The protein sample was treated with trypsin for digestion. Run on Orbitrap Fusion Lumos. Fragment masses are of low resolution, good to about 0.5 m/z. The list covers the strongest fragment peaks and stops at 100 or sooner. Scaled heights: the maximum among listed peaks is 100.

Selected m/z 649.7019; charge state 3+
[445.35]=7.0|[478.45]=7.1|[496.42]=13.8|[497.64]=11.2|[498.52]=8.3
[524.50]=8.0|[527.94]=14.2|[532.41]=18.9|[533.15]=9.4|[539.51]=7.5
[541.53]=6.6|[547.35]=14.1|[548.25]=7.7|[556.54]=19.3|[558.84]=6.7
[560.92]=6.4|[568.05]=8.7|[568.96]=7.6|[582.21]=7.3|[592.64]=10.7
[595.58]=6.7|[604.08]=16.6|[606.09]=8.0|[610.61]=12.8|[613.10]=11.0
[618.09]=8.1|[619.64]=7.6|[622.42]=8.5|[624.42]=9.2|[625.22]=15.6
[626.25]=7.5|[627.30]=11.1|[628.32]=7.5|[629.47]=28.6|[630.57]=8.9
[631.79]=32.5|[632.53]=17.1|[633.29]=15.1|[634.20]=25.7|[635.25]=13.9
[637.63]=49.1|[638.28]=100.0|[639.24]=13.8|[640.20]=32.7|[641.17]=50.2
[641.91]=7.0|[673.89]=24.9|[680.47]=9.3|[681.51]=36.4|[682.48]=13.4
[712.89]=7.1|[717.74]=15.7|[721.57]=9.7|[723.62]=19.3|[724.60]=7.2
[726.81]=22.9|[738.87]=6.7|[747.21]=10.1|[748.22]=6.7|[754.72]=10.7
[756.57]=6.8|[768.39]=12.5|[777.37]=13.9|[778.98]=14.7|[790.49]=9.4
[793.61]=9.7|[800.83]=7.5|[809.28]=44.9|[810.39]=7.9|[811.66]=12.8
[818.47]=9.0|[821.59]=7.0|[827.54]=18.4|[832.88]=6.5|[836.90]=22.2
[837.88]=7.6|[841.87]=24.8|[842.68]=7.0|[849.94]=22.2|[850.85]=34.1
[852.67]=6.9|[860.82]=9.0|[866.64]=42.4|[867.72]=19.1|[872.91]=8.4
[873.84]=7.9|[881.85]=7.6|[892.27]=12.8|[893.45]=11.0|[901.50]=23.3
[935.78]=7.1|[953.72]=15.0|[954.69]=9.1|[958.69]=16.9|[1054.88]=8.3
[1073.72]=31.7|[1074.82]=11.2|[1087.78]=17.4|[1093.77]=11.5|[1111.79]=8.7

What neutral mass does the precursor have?
Take the m/z, subtract 1.00728, multiply what remains by 3, and you get 1946.084 Da.

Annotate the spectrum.
y4 = 496.42; y5 = 624.42; y6 = 681.51; y8 = 866.64; y9 = 953.72; y10++ = 527.94; y11 = 1111.79; y11++ = 556.54; y12++ = 613.10; b6 = 610.61; b7 = 723.62; b11++ = 541.53; b13++ = 634.20; b15++ = 726.81; b16++ = 777.37; b17++ = 850.85; y4-H2O = 478.45; y7 or y16-H2O++ = 809.28; y6 isotope = 682.48; b7 isotope = 724.60; y8 isotope = 867.72; y9 isotope = 954.69

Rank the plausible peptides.
* ALKPTVLIGTSGQGQTFTK, 99%